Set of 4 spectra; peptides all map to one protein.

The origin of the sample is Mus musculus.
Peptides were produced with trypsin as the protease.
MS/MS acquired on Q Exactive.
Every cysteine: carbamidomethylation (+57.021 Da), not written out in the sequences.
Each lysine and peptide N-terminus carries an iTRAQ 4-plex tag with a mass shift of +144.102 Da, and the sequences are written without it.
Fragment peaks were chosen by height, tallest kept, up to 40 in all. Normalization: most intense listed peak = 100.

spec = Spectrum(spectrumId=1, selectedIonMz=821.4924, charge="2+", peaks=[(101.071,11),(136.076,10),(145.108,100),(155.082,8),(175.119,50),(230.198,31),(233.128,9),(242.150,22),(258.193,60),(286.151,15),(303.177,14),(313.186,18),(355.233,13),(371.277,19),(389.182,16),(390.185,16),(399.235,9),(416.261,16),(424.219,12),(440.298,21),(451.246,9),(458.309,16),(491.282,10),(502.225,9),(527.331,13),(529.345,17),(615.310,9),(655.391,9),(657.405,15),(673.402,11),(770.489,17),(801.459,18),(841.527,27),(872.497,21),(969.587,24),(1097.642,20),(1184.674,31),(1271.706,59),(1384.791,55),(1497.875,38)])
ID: ILSSQQALQLLQR
Match confidence: confident
Peaks accounted for: y1 = 175.119, y2 = 303.177, y3 = 416.261, y4 = 529.345, y5 = 657.405, y6 = 770.489, y7 = 841.527, y8 = 969.587, y9 = 1097.642, y10 = 1184.674, y11 = 1271.706, y12 = 1384.791, b1 = 258.193, b2 = 371.277, b3 = 458.309, b5 = 673.402, b6 = 801.459, b7 = 872.497, y2-NH3 = 286.151, y3-NH3 = 399.235, b3-H2O = 440.298, b4-H2O = 527.331, b5-H2O = 655.391, a1 = 230.198, int(LQ) = 242.150, int(QAL) = 313.186, int(LQL) = 355.233, Imm-Q = 101.071, cleaved tag = 145.108

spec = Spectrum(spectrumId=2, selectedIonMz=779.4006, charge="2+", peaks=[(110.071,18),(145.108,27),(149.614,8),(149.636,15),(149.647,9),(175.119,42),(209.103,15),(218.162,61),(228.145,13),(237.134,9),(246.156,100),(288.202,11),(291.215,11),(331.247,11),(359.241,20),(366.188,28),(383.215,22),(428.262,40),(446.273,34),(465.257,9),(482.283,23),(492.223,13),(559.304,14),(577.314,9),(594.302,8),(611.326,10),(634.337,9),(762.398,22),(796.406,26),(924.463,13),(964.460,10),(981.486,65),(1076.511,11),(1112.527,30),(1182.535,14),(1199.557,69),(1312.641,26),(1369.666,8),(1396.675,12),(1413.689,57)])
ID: TISMGQGQEVHAR
Match confidence: confident
Peaks accounted for: y1 = 175.119, y3 = 383.215, y4 = 482.283, y5 = 611.326, y7 = 796.406, y8 = 924.463, y9 = 981.486, y10 = 1112.527, y11 = 1199.557, b1 = 246.156, b2 = 359.241, b3 = 446.273, b4 = 577.314, b5 = 634.337, b6 = 762.398, b9 = 1076.511, b11 = 1312.641, y2-H2O = 228.145, y3-NH3 = 366.188, y4-NH3 = 465.257, y5-NH3 = 594.302, y9-NH3 = 964.460, y11-NH3 = 1182.535, b3-H2O = 428.262, b4-H2O = 559.304, a1 = 218.162, a2 = 331.247, int(HA) = 209.103, int(VH) = 237.134, Imm-H = 110.071, cleaved tag = 145.108

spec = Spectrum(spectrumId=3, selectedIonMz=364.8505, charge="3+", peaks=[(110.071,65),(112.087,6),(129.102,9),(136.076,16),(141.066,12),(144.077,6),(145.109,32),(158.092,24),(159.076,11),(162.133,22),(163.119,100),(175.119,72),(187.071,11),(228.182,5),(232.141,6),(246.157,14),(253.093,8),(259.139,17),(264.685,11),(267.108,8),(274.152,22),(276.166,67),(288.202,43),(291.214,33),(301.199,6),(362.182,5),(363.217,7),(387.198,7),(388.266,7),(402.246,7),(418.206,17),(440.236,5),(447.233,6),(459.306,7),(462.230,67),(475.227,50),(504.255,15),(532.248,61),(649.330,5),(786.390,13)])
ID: ESGGGVGETR
Match confidence: confident
Peaks accounted for: y1 = 175.119, y2 = 276.166, y4 = 462.230, b1 = 274.152, b3 = 418.206, b4 = 475.227, b5 = 532.248, y1-NH3 = 158.092, y2-NH3 = 259.139, y3-H2O = 387.198, a1 = 246.157, a4 = 447.233, a5 = 504.255, int(GE-CO) = 159.076, int(GE) = 187.071, Imm-R-NH3 = 112.087, cleaved tag = 145.109

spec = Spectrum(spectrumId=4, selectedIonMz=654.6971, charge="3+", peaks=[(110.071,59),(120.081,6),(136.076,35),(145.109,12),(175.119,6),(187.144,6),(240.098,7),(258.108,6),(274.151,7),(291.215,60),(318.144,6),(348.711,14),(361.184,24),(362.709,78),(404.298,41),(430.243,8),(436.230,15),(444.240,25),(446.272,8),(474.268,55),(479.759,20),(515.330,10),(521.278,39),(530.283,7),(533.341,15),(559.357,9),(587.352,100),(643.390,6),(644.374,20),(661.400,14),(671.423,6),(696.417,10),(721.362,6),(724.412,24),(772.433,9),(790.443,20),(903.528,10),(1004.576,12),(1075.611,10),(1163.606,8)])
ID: SEILHYATLEQEIK
Match confidence: confident
Peaks accounted for: y1 = 291.215, y2 = 404.298, y3 = 533.341, y4 = 661.400, y5 = 790.443, y6 = 903.528, y7 = 1004.576, y8 = 1075.611, b2 = 361.184, b3 = 474.268, b4 = 587.352, b5 = 724.412, b5++ = 362.709, b6++ = 444.240, b7++ = 479.759, b8++ = 530.283, y3-H2O = 515.330, y4-H2O = 643.390, y4-NH3 = 644.374, y5-H2O = 772.433, b8-H2O++ = 521.278, a3 = 446.272, a4 = 559.357, a5 = 696.417, int(EQ-H2O) = 240.098, int(EQ) = 258.108, Imm-H = 110.071, Imm-Y = 136.076, cleaved tag = 145.109

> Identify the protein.
Dynein axonemal heavy chain 8 (Dnah8, Q91XQ0).